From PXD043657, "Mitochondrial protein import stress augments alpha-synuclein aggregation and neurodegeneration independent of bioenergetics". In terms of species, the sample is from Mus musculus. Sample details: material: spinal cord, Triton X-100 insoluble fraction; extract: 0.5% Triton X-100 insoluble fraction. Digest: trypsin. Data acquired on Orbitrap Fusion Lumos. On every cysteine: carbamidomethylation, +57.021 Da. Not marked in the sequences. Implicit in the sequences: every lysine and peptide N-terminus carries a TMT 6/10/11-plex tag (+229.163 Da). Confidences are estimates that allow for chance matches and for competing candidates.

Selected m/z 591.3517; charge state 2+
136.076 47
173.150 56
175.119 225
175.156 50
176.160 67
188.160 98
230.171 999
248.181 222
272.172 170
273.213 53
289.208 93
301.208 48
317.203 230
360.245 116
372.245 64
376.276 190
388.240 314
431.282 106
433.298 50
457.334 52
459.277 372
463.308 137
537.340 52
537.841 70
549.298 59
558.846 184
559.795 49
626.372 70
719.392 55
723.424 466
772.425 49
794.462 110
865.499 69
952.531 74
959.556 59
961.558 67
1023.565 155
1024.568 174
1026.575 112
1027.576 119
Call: SAAPYSK
Probability correct: 0.99
Close rivals: none in contention
Modifications: only the fixed ones
Intensity explained: 59%
Cleavages seen: 6 of 6
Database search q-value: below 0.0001
Observed mass: 1180.689 Da
Assignments: immonium Y (136.08), whole tag (230.17), a_1 (289.21), b_1 (317.20), a_2 (360.25), y_1 (376.28), b_2 (388.24), a_3 (431.28), b_3 (459.28), y_2 (463.31), y_3 (626.37), b_5 (719.39), y_4 (723.42), y_5 (794.46), y_6 (865.50)